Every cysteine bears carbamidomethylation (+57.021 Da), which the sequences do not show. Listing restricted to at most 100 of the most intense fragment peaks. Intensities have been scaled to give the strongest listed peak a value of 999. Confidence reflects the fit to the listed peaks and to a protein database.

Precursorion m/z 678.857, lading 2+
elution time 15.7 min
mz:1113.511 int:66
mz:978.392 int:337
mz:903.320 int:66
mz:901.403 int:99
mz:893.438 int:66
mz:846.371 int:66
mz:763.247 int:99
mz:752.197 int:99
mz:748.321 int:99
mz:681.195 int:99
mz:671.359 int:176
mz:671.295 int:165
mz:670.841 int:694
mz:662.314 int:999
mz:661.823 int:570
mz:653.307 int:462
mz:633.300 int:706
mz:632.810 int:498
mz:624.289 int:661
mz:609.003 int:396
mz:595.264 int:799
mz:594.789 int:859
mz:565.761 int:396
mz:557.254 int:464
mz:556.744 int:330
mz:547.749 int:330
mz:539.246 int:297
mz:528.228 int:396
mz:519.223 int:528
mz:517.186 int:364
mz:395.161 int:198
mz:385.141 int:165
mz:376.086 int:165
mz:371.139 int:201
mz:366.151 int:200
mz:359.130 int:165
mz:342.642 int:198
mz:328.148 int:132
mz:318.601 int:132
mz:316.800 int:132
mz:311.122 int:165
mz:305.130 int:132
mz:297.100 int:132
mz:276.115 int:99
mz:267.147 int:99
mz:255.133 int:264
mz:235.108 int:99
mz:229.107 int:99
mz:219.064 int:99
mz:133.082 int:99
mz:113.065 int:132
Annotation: nothing assigned
Sequence: no peptide assigned
Observed mass: 1355.699 Da

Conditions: Experimental condition: organism: Hordeum vulgare; material: seed embryo; extract: phosphopeptide enrichment (HAMMOC). Cleavage enzyme: trypsin. Mass spectrometer: TripleTOF 5600.